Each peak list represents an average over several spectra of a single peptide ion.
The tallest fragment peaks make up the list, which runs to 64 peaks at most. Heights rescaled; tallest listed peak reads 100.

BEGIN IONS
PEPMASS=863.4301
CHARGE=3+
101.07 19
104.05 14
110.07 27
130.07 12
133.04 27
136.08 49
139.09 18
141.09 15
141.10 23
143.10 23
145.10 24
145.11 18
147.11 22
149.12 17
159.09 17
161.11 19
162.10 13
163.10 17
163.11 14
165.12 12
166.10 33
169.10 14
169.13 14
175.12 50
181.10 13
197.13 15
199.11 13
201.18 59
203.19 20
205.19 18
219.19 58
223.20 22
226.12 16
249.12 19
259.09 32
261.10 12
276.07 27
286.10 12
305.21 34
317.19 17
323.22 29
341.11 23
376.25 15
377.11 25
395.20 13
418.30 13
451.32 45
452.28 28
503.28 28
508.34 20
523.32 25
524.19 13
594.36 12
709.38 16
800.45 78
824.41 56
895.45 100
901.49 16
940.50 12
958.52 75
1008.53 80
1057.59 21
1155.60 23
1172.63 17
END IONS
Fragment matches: 175.12 y1, 317.19 y3, 503.28 y4, 800.45 y7, 901.49 y8, 958.52 y9, 1057.59 y10, 1172.63 y11, 452.28 b1, 523.32 b2, 594.36 b3, 709.38 b4, 824.41 b5, 895.45 b6, 1008.53 b7, 1155.60 b8, 940.50 y9-H2O, 377.11 int. TC[+57.0215]D, 524.19 int. FTC[+57.0215]D, 133.04 Imm-C(cam), 159.09 Imm-W, 305.21 intact tag
Proposed sequence: [+304.2054]-FAADDAIFTC[+57.0215]DVGTPTVWAAR, very high
Mods: an iTRAQ 8-plex tag on the N-terminus and carbamidomethylation on C10
Calculated monoisotopic mass: 2587.2684 Da
Intensity explained: 46%
Backbone bonds with an ion: 16 of 20
Order taken from the database: T9-C10, P15-V17

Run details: Biological source: Escherichia coli. The technique used to fragment the peptides was HCD.